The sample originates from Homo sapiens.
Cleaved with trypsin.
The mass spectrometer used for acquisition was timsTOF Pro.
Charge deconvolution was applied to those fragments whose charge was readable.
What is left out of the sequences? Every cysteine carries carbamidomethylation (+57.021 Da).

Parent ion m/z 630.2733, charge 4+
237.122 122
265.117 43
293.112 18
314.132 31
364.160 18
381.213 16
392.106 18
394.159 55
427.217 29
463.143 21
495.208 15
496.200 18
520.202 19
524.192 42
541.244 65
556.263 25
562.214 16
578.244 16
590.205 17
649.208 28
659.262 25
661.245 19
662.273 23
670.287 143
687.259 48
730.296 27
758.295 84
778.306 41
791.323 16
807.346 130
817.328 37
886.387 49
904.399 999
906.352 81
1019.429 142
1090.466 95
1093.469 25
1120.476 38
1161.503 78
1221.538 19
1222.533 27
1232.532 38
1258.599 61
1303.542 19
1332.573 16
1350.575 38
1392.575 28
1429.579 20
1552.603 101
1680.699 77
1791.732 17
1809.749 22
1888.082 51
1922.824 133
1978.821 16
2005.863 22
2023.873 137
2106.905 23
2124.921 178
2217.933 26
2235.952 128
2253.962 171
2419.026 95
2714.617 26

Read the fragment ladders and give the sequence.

Neutral mass 2517.064 Da (precursor m/z 630.2733, 4+).

y ions in order from the C-terminus, measured from water plus a proton (19.018):
y? 381.213: +362.195 = a gap that this step does not resolve
y? 541.244: +160.031 = C(+57.02)
y? 670.287: +129.043 = E
y? 807.346: +137.059 = H
y? 904.399: +97.053 = P
y? 1019.429: +115.030 = D
y? 1090.466: +71.037 = A
y? 1161.503: +71.037 = A
y? 1232.532: +71.029 = A
y? 1392.575: +160.043 = C(+57.02)
y? 1552.603: +160.028 = C(+57.02)
y? 1680.699: +128.096 = K
y? 1809.749: +129.050 = E
y? 1922.824: +113.075 = L/I
y? 2023.873: +101.049 = T
y? 2124.921: +101.048 = T
y? 2253.962: +129.041 = E
Whole peptide (MH+) minus the last y ion: 264.11 = a mass that would fit T + Y

b series | from N-terminus | start H+ (1.007):
b2 265.117: +264.110 = a mass that would fit T + Y
b3 394.159: +129.042 = E
b4 495.208: +101.049 = T

These steps get as far as (264.110 Da)ETTLEKCCAAADPHEC(362.195 Da), leaving the gaps open. L = Leu or Ile.

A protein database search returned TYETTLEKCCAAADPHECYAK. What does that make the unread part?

264.110 Da is TY, whose residues add up to 264.111.
362.195 Da is YAK, whose residues add up to 362.195.
The whole peptide comes to 2517.061 Da, against 2517.064 measured.

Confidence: 0.99
Ions assigned:
- a2+, 237.122
- b2+, 265.117
- YE internal, 293.112
- y9+++, 364.160
- y3+, 381.213
- CCA internal, 392.106
- b3+, 394.159
- CCAA internal, 463.143
- b4+, 495.208
- KCCA internal, 520.202
- PHEC internal, 524.192
- y4+, 541.244
- b5-H2O+, 578.244
- HECY internal, 590.205
- y5+, 670.287
- PHECY internal, 687.259
- PHECYA internal, 758.295
- b20+++, 791.323
- y6+, 807.346
- y7-H2O+, 886.387
- y7+, 904.399
- y8+, 1019.429
- y9+, 1090.466
- y10+, 1161.503
- y11+, 1232.532
- y12+, 1392.575
- y13+, 1552.603
- y14+, 1680.699
- y15-H2O+, 1791.732
- y15+, 1809.749
- y16+, 1922.824
- y17-H2O+, 2005.863
- y17+, 2023.873
- y18-H2O+, 2106.905
- y18+, 2124.921
- y19-H2O+, 2235.952
- y19+, 2253.962